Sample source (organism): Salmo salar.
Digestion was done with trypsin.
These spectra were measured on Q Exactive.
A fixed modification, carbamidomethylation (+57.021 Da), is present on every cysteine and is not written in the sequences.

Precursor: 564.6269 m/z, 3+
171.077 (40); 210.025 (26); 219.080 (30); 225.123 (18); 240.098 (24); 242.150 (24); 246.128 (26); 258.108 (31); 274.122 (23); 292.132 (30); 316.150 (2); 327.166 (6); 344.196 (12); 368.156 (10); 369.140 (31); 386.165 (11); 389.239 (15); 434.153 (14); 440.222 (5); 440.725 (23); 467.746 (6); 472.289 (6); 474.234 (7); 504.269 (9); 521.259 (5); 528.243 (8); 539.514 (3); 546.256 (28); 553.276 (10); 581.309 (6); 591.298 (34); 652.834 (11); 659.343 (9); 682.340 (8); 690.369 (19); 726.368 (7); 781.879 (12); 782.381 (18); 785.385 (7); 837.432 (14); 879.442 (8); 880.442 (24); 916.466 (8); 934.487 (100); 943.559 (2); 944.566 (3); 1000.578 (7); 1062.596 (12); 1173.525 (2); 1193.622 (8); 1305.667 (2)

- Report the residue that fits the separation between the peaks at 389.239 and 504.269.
  Here the gap is 115.030, a match for aspartate (D) with its residue mass of 115.027.

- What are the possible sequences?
  IQEQMKPFVSDIEK - almost certain, 99%

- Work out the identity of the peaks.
  m/z 225.123: b2-17
m/z 242.150: b2
m/z 316.150: SDI internal
m/z 344.196: PFV internal
m/z 368.156: QEQ-18 internal
m/z 386.165: QEQ internal
m/z 389.239: y3
m/z 467.746: y8^2+
m/z 472.289: KPFV internal
m/z 504.269: y4
m/z 546.256: PFVSD internal
m/z 591.298: y5
m/z 652.834: y11-17^2+
m/z 659.343: PFVSDI internal
m/z 690.369: y6
m/z 837.432: y7
m/z 934.487: y8
m/z 1193.622: y10

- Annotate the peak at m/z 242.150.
  Ion b2 is the peak at m/z 242.150: the first 2 residues (IQ), charge 1+.

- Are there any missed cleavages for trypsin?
  Missed sites: 0.

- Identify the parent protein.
  Type-4 ice-structuring protein LS-12 (AFP4, B5XDA4), residues 79 to 92.